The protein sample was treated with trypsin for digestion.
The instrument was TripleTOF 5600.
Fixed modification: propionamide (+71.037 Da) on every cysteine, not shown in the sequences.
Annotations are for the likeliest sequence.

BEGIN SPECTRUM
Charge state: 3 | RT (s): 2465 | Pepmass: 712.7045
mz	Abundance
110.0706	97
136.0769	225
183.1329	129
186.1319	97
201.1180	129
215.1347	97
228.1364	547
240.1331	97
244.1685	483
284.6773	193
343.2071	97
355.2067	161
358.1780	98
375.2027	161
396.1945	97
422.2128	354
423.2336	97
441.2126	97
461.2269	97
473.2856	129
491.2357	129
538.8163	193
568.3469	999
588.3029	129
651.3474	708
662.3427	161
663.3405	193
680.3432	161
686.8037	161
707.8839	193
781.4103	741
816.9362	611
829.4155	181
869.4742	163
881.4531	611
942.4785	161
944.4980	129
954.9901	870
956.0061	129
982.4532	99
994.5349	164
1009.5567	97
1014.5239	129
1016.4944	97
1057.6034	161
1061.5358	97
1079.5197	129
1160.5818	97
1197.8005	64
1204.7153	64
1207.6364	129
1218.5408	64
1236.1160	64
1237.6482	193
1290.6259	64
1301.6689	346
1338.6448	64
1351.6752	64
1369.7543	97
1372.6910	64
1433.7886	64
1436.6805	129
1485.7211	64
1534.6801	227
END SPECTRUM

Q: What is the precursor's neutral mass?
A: In daltons, 2135.092, from (m/z − 1.00728) × 3.

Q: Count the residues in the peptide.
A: Length: 18 residues.

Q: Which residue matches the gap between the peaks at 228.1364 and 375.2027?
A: The residue matching the gap of 147.0663 is phenylalanine (F), residue mass 147.0684.

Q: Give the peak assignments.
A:
  244.1685 y2
  588.3029 y5
  944.4980 y8
  1057.6034 y9
  1301.6689 y11
  651.3474 y11²⁺
  707.8839 y12²⁺
  781.4103 y13²⁺
  816.9362 y14²⁺
  881.4531 y15²⁺
  954.9901 y16²⁺
  228.1364 b2
  375.2027 b3
  1079.5197 b9
  358.1780 b3-NH3

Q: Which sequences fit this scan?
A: LNFEAFLPM[Oxidation]LKEVDTQPK - 0.99

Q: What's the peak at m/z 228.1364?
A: m/z 228.1364, ion b2, the first 2 residues (LN), charge 1+.